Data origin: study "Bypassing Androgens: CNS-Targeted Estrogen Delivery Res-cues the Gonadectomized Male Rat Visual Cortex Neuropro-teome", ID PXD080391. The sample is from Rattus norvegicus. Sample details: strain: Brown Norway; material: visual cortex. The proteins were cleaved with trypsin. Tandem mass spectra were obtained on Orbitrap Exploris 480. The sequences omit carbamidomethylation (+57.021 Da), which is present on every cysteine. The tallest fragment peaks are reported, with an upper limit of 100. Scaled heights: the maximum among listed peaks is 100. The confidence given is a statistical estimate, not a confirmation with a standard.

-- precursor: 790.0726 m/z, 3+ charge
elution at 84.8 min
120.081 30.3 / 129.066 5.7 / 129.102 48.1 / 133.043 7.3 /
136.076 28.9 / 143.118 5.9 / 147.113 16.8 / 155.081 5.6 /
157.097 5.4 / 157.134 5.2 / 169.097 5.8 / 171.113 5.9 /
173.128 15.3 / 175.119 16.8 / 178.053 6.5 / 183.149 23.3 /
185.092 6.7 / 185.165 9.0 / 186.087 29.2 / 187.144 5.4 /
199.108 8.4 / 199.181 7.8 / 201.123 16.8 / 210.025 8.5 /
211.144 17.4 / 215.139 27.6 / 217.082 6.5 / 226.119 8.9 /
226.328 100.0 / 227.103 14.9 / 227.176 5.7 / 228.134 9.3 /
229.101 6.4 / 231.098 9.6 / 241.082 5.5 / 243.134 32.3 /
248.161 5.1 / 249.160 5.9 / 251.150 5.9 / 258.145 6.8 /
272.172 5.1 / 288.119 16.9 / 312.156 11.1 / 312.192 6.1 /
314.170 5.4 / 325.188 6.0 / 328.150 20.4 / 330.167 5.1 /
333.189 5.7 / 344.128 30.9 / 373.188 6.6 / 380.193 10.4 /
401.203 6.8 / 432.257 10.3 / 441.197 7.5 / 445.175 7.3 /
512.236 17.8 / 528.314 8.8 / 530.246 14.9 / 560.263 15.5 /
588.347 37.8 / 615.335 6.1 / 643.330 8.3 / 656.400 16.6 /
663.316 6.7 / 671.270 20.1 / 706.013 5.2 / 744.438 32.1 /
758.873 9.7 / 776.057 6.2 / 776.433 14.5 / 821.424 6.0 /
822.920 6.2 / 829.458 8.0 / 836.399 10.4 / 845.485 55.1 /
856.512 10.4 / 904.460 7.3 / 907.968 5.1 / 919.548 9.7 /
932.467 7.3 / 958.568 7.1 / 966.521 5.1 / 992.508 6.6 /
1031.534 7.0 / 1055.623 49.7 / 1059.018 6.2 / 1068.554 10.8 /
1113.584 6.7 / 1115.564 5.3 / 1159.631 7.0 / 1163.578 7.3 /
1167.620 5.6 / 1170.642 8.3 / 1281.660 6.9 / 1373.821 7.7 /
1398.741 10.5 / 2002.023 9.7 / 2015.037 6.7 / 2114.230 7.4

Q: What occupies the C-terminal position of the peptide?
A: R, arginine.

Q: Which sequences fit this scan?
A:
1. ELSEALPETPMDPITGVGVVASR	near certain

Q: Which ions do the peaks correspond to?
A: y1 (175.119), y3 (333.189), y4 (432.257), y6 (588.347), y8 (744.438), y9 (845.485), y10 (958.568), y11 (1055.623), y11++ (528.314), y12 (1170.642), y14 (1398.741), b2 (243.134), b3 (330.167), b5 (530.246), b6 (643.330), b3-H2O (312.156), b4-H2O (441.197), b5-H2O (512.236), a2 (215.139), a6 (615.335), int. TGV (258.145), int. SEA (288.119), int. PIT (312.192), int. EAL (314.170), int. PET (328.150), int. PMD (344.128), int. LSEA (401.203), int. TPMD (445.175), int. PETPMD (671.270)

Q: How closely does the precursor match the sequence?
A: Theoretical m/z = 790.0737, thus error = -1.4 ppm.